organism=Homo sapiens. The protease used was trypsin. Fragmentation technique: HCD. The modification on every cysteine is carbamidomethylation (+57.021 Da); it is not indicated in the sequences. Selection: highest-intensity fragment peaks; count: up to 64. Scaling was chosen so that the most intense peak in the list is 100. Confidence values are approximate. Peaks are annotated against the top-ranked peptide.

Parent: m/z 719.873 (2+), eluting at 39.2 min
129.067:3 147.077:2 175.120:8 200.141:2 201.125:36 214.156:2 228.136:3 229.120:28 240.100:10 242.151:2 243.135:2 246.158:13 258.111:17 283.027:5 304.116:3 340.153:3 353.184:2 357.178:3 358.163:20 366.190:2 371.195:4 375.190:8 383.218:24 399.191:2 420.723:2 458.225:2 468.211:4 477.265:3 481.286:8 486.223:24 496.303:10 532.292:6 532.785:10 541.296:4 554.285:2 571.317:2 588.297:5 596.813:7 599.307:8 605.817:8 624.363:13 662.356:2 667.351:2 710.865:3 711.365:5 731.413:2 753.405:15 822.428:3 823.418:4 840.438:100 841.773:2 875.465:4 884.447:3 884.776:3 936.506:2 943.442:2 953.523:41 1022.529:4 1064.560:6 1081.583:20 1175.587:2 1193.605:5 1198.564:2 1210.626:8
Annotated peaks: 175.12 = y1, 246.16 = y2, 383.22 = y3, 496.30 = y4, 624.36 = y5, 753.41 = y6, 840.44 = y7, 420.72 = y7^2, 953.52 = y8, 477.27 = y8^2, 1081.58 = y9, 541.30 = y9^2, 1210.63 = y10, 605.82 = y10^2, 662.36 = y11^2, 229.12 = b2, 358.16 = b3, 486.22 = b4, 599.31 = b5, 943.44 = b8, 366.19 = y3-NH3, 822.43 = y7-H2O, 823.42 = y7-NH3, 1064.56 = y9-NH3, 532.29 = y9-H2O^2, 532.79 = y9-NH3^2, 1193.61 = y10-NH3, 596.81 = y10-H2O^2, 340.15 = b3-H2O, 468.21 = b4-H2O, 1175.59 = b10-H2O, 588.30 = b10-H2O^2, 201.13 = a2, 458.23 = a4, 571.32 = a5, 710.87 = p-H2O^2, 711.37 = p-NH3^2, 214.16 = int QI-CO, 240.10 = int EQ-H2O, 242.15 = int QI, 243.14 = int LE, 258.11 = int EQ, 353.18 = int LEQ-H2O, 371.20 = int LEQ
Leading candidate: N[Deamidated]LEQISEQIHAR
Confidence: 99%
Also possible: none close
PTMs: deamidation on N1 | Elemental formula: C60H99N19O22 | Intensity explained: 88%